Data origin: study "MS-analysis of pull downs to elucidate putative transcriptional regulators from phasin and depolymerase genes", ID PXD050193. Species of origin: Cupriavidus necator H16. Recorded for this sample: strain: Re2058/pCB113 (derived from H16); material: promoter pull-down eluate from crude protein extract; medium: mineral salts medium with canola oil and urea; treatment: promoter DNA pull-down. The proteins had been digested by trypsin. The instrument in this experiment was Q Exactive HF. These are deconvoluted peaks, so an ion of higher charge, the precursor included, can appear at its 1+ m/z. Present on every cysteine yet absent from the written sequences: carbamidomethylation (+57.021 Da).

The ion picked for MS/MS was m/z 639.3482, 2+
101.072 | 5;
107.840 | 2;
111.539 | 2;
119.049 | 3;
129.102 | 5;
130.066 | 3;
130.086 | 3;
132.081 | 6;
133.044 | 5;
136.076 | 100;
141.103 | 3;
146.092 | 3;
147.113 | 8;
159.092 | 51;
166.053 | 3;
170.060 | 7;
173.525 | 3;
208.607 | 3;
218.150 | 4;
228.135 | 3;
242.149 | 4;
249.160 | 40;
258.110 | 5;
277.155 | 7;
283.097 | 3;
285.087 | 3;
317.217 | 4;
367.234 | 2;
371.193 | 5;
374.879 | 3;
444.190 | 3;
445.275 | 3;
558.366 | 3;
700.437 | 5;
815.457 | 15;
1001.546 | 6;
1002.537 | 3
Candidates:
* YLWDAALQVAK (0.99)
Formula: C61H92N14O16
Calculated mass: 1276.6816 Da
Precursor error: +0.2 ppm
Explained intensity: 83%
Bonds covered: 8 of 10
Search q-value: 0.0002
Organism: Cupriavidus necator
Stretches of unproven order: Y1-L2
What each peak is:
147.113 → y1
218.150 → y2
317.217 → y3
445.275 → y4
558.366 → y5
700.437 → y7
815.457 → y8
1001.546 → y9
277.155 → b2
129.102 → y1-H2O
130.086 → y1-NH3
249.160 → a2
228.135 → internal-QV
242.149 → internal-LQ
258.110 → internal-DAA
371.193 → internal-DAAL
444.190 → internal-WDAA
101.072 → Imm-Q
136.076 → Imm-Y
159.092 → Imm-W